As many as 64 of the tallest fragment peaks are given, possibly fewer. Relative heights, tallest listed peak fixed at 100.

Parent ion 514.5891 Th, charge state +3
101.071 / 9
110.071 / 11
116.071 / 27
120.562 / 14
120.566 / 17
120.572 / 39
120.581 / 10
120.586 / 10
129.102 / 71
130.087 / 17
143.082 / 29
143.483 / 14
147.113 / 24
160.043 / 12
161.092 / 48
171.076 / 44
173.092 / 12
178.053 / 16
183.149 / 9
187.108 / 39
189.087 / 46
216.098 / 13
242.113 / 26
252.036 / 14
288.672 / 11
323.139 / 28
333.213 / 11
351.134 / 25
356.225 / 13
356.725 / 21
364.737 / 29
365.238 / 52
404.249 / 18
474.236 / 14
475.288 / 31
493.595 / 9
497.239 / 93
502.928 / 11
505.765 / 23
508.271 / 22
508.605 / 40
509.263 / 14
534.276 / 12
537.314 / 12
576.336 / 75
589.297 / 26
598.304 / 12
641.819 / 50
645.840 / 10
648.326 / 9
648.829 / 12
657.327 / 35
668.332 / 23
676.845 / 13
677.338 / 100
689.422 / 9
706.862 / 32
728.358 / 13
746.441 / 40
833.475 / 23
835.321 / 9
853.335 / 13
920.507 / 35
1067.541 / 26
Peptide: STASQM[Oxidation]SSGITAAK[Carboxymethyl]K (confidence 75%); alternatively something unlisted (confidence 25%)
Observed mass: 1540.745 Da
Peaks accounted for: imm Q (101.071) | y1-H2O (129.102) | y1-NH3 (130.087) | internal AA (143.082) | y1 (147.113) | a2 (161.092) | b2-H2O (171.076) | internal TA (173.092) | b2 (189.087) | internal SQ (216.098) | b3-H2O (242.113) | y5²⁺ (288.672) | y2 (333.213) | y3 (404.249) | y4 (475.288) | y10²⁺ (534.276) | y5 (576.336) | y11-H2O²⁺ (589.297) | y11²⁺ (598.304) | y12²⁺ (641.819) | y13-H2O²⁺ (668.332) | y13²⁺ (677.338) | y6 (689.422) | y7 (746.441) | y8 (833.475) | b9-H2O (835.321) | b9 (853.335) | y9 (920.507) | y10 (1067.541)

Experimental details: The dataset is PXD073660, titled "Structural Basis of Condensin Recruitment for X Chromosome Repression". Species: Caenorhabditis elegans. The protease here was trypsin. The instrument in this experiment was Orbitrap Ascend.